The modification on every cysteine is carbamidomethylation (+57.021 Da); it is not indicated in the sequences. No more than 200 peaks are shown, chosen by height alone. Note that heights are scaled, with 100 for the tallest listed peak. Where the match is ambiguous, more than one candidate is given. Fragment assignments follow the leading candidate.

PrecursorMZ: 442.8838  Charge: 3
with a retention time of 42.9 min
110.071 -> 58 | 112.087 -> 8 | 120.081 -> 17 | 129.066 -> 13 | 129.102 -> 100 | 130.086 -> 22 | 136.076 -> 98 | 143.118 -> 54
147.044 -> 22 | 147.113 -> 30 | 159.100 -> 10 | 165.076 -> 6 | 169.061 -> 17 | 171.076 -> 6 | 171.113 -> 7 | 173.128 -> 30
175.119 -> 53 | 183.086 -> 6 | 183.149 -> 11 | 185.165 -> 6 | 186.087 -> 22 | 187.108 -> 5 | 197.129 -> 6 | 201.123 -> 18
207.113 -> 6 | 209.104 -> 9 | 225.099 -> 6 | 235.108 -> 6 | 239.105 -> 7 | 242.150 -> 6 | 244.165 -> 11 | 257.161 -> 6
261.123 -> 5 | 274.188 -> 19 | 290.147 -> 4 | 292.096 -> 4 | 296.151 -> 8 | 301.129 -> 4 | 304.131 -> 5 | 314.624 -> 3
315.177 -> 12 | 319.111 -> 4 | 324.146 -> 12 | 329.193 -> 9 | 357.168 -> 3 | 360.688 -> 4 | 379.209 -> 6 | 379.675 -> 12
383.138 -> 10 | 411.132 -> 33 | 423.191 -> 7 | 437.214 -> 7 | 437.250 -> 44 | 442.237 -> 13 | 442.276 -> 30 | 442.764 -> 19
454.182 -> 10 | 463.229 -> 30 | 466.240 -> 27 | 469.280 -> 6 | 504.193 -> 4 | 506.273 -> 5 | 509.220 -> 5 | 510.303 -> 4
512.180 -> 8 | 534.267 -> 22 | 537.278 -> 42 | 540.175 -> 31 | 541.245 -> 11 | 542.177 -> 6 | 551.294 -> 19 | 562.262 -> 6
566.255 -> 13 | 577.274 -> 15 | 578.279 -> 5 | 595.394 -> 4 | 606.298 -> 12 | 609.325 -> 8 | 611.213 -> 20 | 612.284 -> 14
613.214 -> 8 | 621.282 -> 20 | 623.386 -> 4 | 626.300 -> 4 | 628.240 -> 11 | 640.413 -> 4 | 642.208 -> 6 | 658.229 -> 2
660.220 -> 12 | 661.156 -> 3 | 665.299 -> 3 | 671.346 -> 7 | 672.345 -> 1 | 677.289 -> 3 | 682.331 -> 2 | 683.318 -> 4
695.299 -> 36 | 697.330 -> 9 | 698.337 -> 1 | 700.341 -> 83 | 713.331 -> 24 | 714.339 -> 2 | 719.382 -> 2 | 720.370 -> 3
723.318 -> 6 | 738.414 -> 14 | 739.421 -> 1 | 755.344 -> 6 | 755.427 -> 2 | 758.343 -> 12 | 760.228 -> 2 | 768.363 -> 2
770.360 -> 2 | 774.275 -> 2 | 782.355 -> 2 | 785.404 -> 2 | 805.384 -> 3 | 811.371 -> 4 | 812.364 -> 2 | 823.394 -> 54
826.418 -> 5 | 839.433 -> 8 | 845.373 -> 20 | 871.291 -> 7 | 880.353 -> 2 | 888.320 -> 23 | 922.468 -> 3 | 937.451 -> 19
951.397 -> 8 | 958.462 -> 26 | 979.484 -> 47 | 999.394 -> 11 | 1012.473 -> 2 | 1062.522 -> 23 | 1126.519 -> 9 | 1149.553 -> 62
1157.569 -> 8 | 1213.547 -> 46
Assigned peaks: 175.119 [y1 +R], 290.147 [y2 +D], 437.214 [y3 +F], 566.255 [y4 +E], 695.299 [y5 +E], 823.394 [y6 +K], 922.468 [y7 +V], 979.484 [y8 +G], 1126.519 [y9 +M(ox)], 1213.547 [y10 +S], 201.123 [b2 +LS], 677.289 [y5-H2O], 805.384 [y6-H2O], 1062.522 [y9-CH4SO], 1149.553 [y10-CH4SO], 173.128 [a2], 112.087 [imm(R-NH3)], 120.081 [imm(F)]
Hits:
1. LSM(ox)GVKEEFDR | firm
Error: +0.8 ppm | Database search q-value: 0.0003

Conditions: Proteins were proteolysed with trypsin. Spectrometer: Orbitrap Exploris 480.